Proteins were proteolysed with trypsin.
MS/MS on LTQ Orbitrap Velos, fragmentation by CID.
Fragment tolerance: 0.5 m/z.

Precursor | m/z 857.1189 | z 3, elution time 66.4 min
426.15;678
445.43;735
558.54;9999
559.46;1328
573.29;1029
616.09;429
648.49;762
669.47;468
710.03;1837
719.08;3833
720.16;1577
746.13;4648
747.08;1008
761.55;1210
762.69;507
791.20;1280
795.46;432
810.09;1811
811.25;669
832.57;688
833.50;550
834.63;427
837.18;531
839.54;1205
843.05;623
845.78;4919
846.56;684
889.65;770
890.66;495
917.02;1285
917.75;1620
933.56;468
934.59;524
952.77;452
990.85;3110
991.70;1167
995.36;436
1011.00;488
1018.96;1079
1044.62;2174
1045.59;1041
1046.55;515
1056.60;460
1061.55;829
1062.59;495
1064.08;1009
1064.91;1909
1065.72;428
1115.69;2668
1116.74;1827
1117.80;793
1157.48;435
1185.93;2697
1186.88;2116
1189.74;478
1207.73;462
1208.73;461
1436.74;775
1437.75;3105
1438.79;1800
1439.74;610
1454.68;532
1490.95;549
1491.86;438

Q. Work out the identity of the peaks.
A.
mz,ion
648.49,y5
761.55,y6
889.65,y7
445.43,y7²⁺
1115.69,y9
558.54,y9²⁺
616.09,y10²⁺
1490.95,y12
746.13,y12²⁺
810.09,y13²⁺
917.02,y15²⁺
990.85,y16²⁺
1064.08,y17²⁺
710.03,y17³⁺
1157.48,y19²⁺
1185.93,y20²⁺
791.20,y20³⁺
1454.68,b13
573.29,b6-NH3
933.56,b9-H2O
934.59,b9-NH3
1061.55,b10-H2O
1436.74,b13-H2O
719.08,b13-H2O²⁺
1018.96,b18²⁺ or y8
762.69,y6 iso1
890.66,y7 iso1
1116.74,y9 iso1
1491.86,y12 iso1

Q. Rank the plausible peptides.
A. QAGGEFFLTKPYDPEKLNFVLR - very strong, 99%

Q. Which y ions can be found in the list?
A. y5, y6, y7, y9, y10, y12, y13, y15, y16, y17, y19 and y20.

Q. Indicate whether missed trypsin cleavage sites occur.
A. After K16; 1 in total.